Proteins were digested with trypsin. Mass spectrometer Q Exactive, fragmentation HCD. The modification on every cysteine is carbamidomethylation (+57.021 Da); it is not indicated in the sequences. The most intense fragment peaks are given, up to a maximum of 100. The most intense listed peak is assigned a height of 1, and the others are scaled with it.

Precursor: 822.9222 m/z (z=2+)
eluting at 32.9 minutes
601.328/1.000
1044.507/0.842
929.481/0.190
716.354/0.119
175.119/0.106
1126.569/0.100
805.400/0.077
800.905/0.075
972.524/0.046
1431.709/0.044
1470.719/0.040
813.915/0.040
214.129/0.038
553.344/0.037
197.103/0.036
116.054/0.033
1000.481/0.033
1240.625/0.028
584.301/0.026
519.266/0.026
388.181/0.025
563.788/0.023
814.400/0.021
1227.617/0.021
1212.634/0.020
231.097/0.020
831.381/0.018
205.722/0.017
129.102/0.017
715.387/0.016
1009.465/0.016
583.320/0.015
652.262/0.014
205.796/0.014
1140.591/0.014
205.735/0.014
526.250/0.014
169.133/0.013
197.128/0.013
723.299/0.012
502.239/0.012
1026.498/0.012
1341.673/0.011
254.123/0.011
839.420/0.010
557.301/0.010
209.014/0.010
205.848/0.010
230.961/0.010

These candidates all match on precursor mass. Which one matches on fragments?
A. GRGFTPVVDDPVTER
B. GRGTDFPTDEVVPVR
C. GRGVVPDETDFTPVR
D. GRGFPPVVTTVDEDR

GRGFTPVVDDPVTER, candidate A. Ion types: b and y; matched: 16 for A, 5 for B, 6 for C and 6 for D.

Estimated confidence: very high, 99%
Fragment assignments: 175.119 is y1 +R | 601.328 is y5 | 716.354 is y6 +D | 831.381 is y7 +D | 1126.569 is y10 +PVV | 563.788 is y10++ | 1227.617 is y11 +T | 1431.709 is y13 +GF | 214.129 is b2 +GR | 519.266 is b5 +GFT | 715.387 is b7 +PV | 929.481 is b9 +VD | 1044.507 is b10 +D | 1240.625 is b12 +PV | 1341.673 is b13 +T | 1470.719 is b14 +E | 388.181 is y3-NH3 | 583.320 is y5-H2O | 584.301 is y5-NH3 | 197.103 is b2-NH3 | 254.123 is b3-NH3 | 502.239 is b5-NH3 | 1026.498 is b10-H2O | 1212.634 is a12 | 813.915 is precursor-H2O++ | 814.400 is precursor-NH3++ | 169.133 is internal PV-CO | 197.128 is internal PV | 231.097 is internal TE | 526.250 is internal PVVDD